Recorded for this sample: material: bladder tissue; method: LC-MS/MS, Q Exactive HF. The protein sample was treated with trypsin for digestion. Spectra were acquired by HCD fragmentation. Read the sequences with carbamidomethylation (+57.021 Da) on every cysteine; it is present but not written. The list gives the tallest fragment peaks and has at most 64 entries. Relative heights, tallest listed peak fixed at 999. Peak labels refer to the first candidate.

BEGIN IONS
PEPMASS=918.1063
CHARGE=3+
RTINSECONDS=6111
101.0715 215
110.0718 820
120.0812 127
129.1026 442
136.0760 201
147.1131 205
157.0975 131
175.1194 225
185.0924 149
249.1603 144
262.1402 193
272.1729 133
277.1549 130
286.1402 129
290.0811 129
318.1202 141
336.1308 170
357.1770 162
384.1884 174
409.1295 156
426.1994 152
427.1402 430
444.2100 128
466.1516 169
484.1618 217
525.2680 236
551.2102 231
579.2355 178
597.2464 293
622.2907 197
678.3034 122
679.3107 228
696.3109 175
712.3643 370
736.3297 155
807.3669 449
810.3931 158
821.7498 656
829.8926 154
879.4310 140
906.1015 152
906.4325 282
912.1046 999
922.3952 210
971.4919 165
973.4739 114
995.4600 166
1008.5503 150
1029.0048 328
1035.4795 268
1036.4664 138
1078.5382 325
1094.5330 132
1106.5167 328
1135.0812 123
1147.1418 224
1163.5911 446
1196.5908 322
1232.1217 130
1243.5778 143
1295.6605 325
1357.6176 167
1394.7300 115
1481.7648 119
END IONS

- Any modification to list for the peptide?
  Negative.

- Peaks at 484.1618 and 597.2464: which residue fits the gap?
  The separation is 113.0846, consistent with leucine or isoleucine (L/I) at residue mass 113.0841.

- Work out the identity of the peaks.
  147.1131 -> y(1)+ +K, 262.1402 -> y(2)+ +D, 551.2102 -> y(4)+ +CE, 679.3107 -> y(5)+ +K, 736.3297 -> y(6)+ +G, 807.3669 -> y(7)+ +A, 922.3952 -> y(8)+ +D, 1035.4795 -> y(9)+ +L, 1106.5167 -> y(10)+ +A, 1243.5778 -> y(11)+ +H, 622.2907 -> y(11)++, 1357.6176 -> y(12)+ +N, 829.8926 -> y(15)++ +TSI, 879.4310 -> y(16)++ +V, 971.4919 -> y(18)++ +AL, 1029.0048 -> y(19)++ +D, 1078.5382 -> y(20)++ +V, 1135.0812 -> y(21)++ +L, 1163.5911 -> y(22)++ +G, 1232.1217 -> y(23)++ +H, 821.7498 -> y(23)+++, 290.0811 -> b(2)+ +EC, 427.1402 -> b(3)+ +H, 484.1618 -> b(4)+ +G, 597.2464 -> b(5)+ +L, 696.3109 -> b(6)+ +V, 995.4600 -> b(9)+ +DAL, 1094.5330 -> b(10)+ +V, 973.4739 -> b(18)++, 129.1026 -> y(1)-H2O+, 409.1295 -> b(3)-H2O+, 466.1516 -> b(4)-H2O+, 579.2355 -> b(5)-H2O+, 678.3034 -> b(6)-H2O+, 912.1046 -> parent-H2O+++, 286.1402 -> internal-VDA, 357.1770 -> internal-LDAG, 110.0718 -> imm(H)

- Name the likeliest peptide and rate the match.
  ECHGLVDALVTSINHALDAGKCEDK, very strong, 99%